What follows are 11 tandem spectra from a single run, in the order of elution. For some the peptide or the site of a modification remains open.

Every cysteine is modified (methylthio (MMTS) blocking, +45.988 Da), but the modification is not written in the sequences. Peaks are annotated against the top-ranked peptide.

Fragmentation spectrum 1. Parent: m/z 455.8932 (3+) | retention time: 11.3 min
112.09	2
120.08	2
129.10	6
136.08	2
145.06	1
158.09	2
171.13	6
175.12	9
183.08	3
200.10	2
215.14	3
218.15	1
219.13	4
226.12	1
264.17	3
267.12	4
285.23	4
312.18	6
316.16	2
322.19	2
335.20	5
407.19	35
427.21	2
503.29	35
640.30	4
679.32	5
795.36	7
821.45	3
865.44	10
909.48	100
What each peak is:
y1 +R	175.12
y2 +F	322.19
y3 2+ +E	226.12
y5 +NN	679.32
b2 +AQ	200.10
y1-NH3	158.09
b2-NH3	183.08
R-NH3 immonium	112.09
F immonium	120.08
Peptide call: AQEIDKNNEFR picked at isotope +2 (very likely, 90%)
Elemental formula: C57H90N18O21; Bonds covered: 5 of 10; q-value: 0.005; Order taken from the database: A1-Q2, E3-K6

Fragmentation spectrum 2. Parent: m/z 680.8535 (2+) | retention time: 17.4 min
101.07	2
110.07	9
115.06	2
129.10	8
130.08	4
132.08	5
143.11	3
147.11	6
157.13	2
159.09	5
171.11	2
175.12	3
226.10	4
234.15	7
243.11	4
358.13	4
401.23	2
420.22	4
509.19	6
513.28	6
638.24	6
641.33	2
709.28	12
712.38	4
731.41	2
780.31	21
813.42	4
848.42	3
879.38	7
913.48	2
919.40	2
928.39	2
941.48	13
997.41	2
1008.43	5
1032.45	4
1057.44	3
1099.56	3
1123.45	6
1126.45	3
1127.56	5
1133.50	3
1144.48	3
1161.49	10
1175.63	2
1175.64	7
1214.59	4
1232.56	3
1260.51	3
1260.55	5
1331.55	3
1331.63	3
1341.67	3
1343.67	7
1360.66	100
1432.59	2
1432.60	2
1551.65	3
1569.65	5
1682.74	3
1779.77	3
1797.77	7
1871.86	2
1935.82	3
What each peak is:
y1 +K	147.11
y2 +S	234.15
y3 +W	420.22
y8	848.42
b4	513.28
b7 +GAA	712.38
b8 +T	813.42
b9 +Q	941.48
b10 +W	1127.56
b11 +S	1214.59
y1-H2O	129.10
a9	913.48
a10	1099.56
Q immonium	101.07
W immonium	159.09
Peptide call: RLQDGAATQWSK (near certain, 99%)
Elemental formula: C58H93N19O19; Error: +2.2 ppm; Bonds covered: 6 of 11; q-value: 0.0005; Order taken from the database: R1-D4, G5-A7

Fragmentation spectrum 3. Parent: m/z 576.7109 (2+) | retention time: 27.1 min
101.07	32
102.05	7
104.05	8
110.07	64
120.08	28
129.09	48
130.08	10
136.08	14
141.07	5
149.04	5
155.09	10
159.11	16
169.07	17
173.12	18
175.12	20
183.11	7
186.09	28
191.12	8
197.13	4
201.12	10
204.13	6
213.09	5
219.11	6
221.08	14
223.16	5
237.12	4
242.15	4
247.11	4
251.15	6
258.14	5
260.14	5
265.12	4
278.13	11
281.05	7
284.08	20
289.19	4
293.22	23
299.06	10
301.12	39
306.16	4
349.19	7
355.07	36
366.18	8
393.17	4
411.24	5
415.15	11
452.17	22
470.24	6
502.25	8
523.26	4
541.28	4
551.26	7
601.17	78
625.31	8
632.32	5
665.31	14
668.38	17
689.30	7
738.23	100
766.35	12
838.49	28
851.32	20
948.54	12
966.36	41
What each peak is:
y1 +R	175.12
y4 +GAC	452.17
y5 +C	601.17
y6 +H	738.23
y7 +L	851.32
y8 +D	966.36
b2 +GQ	186.09
b3 +D	301.12
b5 +LH	551.26
a5	523.26
internal-DLH	366.18
Q immonium	101.07
H immonium	110.07
Peptide call: GQDLHCGACR picked at isotope +1 (very likely, 90%)
Elemental formula: C42H70N16O14S4; Bonds covered: 6 of 9; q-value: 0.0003; Order taken from the database: G1-Q2, G7-C9

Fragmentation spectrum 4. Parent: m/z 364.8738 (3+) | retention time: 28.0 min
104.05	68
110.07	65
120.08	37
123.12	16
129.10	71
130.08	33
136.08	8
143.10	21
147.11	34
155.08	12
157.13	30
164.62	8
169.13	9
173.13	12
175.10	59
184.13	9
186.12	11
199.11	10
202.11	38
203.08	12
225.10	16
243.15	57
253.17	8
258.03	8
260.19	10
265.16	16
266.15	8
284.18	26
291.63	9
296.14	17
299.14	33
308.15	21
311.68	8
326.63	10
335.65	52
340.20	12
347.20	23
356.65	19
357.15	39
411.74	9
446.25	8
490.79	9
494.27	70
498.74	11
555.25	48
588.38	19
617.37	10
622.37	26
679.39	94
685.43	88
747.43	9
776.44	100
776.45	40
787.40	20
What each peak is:
y3 +TAR	347.20
y4 +F	494.27
y5 +K	622.37
y5 2+	311.68
y6 +G	679.39
y6 2+	340.20
y7 +P	776.44
M immonium	104.05
F immonium	120.08
Peptide call: MAIPGKFTAR picked at isotope +1 (near certain, 99%)
Elemental formula: C49H82N14O12S; Bonds covered: 5 of 9; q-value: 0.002; Order taken from the database: M1-I3, T8-R10

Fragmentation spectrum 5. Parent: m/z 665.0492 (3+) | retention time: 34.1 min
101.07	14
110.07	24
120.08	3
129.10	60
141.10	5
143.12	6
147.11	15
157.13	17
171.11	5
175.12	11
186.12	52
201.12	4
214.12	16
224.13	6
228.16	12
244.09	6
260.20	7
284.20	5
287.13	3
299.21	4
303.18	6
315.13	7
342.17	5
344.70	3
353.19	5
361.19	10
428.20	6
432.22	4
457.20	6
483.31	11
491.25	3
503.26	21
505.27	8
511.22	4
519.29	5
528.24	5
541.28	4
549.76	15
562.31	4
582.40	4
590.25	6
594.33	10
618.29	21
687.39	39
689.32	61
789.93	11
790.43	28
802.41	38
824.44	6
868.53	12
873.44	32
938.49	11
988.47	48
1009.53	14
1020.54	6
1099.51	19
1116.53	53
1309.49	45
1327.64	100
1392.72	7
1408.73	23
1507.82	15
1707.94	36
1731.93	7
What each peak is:
y1 +K	147.11
y2 +I	260.20
y4 +MQ	519.29
y6 +PA	687.39
y7 +H	824.44
y8 +N	938.49
y9 +A	1009.53
y9 2+	505.27
y13	1408.73
y14 +V	1507.82
y15 2+ +A	789.93
b3 +IAV	284.20
b6 +KAV	582.40
b9 +TGQ	868.53
y1-H2O	129.10
a2	157.13
internal-TGQ	287.13
internal-AVK	299.21
internal-PAMQI	541.28
Q immonium	101.07
H immonium	110.07
y15 2+ 13C	790.43
Peptide call: IAVKAVTGQLANHPAMQIK picked at isotope +3 (near certain, 99%)
Elemental formula: C88H152N26O24S; Bonds covered: 12 of 18; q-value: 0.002; Protein: Vitellogenin (EOD39_12989, A0A662YPP2); Order taken from the database: I1-V3, T7-Q9, P14-A15, M16-Q17

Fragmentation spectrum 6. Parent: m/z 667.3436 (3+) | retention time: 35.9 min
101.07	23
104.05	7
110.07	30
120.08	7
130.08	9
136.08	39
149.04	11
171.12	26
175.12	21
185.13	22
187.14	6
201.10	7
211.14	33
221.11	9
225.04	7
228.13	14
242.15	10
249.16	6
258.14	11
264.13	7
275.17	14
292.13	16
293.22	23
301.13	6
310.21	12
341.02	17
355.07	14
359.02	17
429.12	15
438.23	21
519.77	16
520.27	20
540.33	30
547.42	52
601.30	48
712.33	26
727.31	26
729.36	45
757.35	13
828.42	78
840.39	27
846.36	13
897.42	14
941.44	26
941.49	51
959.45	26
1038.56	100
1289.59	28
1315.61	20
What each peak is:
y2 +QK	275.17
y3 +Y	438.23
y4 +Y	601.30
y5 +Q	729.36
y6 +V	828.42
y8 +PL	1038.56
b2 +LG	171.12
b3 +A	242.15
b7	757.35
b9 +TT	959.45
y1-NH3	130.08
y2-NH3	258.14
y5-NH3	712.33
b8-H2O	840.39
b9-H2O	941.44
internal-PL	211.14
internal-VQ	228.13
internal-QY-CO	264.13
internal-QY	292.13
internal-YH	301.13
internal-PLV	310.21
Q immonium	101.07
H immonium	110.07
Y immonium	136.08
Peptide call: LGAYHSQTTPLVQYYQK picked at isotope +3 (near certain, 99%)
Elemental formula: C92H137N23O27; Bonds covered: 9 of 16; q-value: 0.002; Order taken from the database: L1-G2, Y4-Q7, P10-L11, Q16-K17

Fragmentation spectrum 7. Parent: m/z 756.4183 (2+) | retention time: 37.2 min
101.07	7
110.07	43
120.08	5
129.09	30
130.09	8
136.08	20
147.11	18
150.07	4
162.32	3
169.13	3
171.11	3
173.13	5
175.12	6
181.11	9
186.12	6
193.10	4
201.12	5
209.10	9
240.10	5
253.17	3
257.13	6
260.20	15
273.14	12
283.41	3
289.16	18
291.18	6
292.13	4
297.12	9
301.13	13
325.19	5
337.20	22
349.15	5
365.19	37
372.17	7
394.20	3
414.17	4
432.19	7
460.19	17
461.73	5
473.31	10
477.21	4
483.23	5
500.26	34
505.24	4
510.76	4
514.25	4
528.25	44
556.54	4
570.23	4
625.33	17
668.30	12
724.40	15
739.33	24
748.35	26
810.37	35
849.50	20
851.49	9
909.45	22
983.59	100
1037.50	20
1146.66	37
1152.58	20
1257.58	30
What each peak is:
y1 +K	147.11
y2 +L	260.20
y4 +NV	473.31
y9	983.59
y10 +Y	1146.66
b4	365.19
b5 +Y	528.25
b11	1152.58
y1-NH3	130.09
b9-NH3 2+	461.73
b10-H2O 2+	510.76
a4	337.20
a5	500.26
internal-VA	171.11
internal-AH-CO	181.11
internal-AH	209.10
internal-HY-CO	273.14
internal-HY	301.13
internal-PIN	325.19
internal-AHY	372.17
H immonium	110.07
Y immonium	136.08
Peptide call: GVAHYPINSVNVLK picked at isotope +1 (toss-up, 60%); other (toss-up, 40%)

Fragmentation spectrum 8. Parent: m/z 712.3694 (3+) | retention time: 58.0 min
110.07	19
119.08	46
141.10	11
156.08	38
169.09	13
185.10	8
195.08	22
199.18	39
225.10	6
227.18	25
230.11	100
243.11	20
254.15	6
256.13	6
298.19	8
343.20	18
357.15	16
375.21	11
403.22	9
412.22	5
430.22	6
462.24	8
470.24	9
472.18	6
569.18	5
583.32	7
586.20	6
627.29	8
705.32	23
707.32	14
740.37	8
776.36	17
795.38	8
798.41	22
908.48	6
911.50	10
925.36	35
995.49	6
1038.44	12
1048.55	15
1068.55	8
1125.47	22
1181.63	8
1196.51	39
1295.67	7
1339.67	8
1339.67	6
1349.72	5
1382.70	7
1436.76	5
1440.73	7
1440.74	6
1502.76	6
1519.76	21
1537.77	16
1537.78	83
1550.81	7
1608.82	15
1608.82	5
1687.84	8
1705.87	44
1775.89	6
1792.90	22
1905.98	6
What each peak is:
y1 +H	156.08
y2 +S	243.11
y3 +N	357.15
y4 +L	470.24
y5 +L	583.32
y7 +SQ	798.41
y8 +I	911.50
y9 +H	1048.55
y12 +GSF	1339.67
y13 +T	1440.73
y14 +P	1537.78
y15 +A	1608.82
y16 +P	1705.87
y17 +S	1792.90
y18 +L	1905.98
b2 +TQ	230.11
b3 +L	343.20
y14-H2O	1519.76
y16-H2O	1687.84
y17-NH3	1775.89
b4-H2O	412.22
internal-LL	227.18
internal-SPA	256.13
internal-PTGSFH	627.29
H immonium	110.07
Peptide call: TQLSPAPTGSFHISQLLNSH (near certain, 99%)
Elemental formula: C94H147N27O30; Error: +2.6 ppm; Bonds covered: 15 of 19; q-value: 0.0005; Protein: Vitellogenin (EOD39_12989, A0A662YPP2); Order taken from the database: T1-Q2, G9-F11, S14-Q15

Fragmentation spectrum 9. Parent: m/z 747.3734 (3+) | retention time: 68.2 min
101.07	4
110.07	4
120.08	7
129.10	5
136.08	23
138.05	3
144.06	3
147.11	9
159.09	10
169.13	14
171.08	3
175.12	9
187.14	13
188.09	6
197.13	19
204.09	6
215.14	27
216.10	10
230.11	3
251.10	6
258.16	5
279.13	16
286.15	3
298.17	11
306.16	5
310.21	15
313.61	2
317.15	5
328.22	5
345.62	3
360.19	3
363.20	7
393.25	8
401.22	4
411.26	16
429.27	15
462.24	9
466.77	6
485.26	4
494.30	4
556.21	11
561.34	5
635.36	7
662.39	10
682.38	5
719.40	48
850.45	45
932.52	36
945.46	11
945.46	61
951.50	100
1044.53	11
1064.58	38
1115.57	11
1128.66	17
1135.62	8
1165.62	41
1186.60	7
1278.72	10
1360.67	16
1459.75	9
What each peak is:
y1 +R	175.12
y2 +M	306.16
y7	945.46
y8 +V	1044.53
y9 +A	1115.57
y10 +A	1186.60
y12 +SS	1360.67
y13 +V	1459.75
b2 +NT	216.10
internal-SAA	230.11
internal-VPL	310.21
internal-SSAA	317.15
internal-TLW	401.22
H immonium	110.07
Y immonium	136.08
W immonium	159.09
Peptide call: NTYTLWVSSAAVPLHYEMR picked at isotope +2 (near certain, 98%)
Elemental formula: C102H152N26O29S; Bonds covered: 9 of 18; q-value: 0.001; Order taken from the database: N1-T2, Y3-W6, P13-E17

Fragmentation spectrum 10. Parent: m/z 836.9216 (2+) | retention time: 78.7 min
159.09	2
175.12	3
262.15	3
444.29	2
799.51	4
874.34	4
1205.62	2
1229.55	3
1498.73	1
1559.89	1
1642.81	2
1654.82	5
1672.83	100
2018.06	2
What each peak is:
y1 +R	175.12
y4 +VGL	444.29
y7 +LLE	799.51
b9	874.34
b12 +LLE	1229.55
b15 +VGL	1498.73
y12-NH3	1205.62
precursor	1672.83
Peptide call: GYMVGSAADLLEVGLR with a sodium ion in place of a proton (+21.982 Da); the site is not settled (toss-up, 40%); other (toss-up, 60%)

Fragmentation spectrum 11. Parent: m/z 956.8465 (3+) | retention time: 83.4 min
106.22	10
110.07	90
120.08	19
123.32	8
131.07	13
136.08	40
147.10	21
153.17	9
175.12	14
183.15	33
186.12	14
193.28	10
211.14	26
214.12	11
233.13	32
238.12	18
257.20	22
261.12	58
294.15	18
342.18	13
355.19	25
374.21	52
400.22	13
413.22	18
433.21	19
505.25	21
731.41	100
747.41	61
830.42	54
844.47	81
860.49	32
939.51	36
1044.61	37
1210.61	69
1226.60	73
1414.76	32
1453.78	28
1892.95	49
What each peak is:
y2 +M(+15.99)K	294.15
y7	747.41
y8 +L	860.49
b2 +YP	261.12
b3 +L	374.21
b4 +M	505.25
b12	1210.61
a2	233.13
internal-AAA	214.12
internal-PLM	342.18
internal-PSAV	355.19
internal-PLMA	413.22
H immonium	110.07
Y immonium	136.08
Peptide call: YPLMAGAAANIHIINN(+0.98)AASILPSAVVM(+15.99)K picked at isotope +1 (long shot, 30%); YPLMAGAAANIHIIN(+0.98)NAASILPSAVVM(+15.99)K picked at isotope +1 (long shot, 30%); YPLMAGAAANIHIINNAASILPSAVVM(+15.99)K picked at isotope +2 (long shot, 25%); other (long shot, 15%)
The 1 Da shift has two readings: isotope or deamidation.

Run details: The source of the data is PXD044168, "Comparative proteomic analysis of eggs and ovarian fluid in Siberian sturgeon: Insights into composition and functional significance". The biological material was derived from Acipenser baerii. Comparative proteomic study of eggs and ovarian fluid collected from the same five hormonally stimulated Siberian sturgeon females in the spawning season. The aim was to characterise the protein composition of both materials and identify differentially abundant proteins and their functions. Digestion enzyme: trypsin. The mass spectrometer used for acquisition was Orbitrap Exploris 480.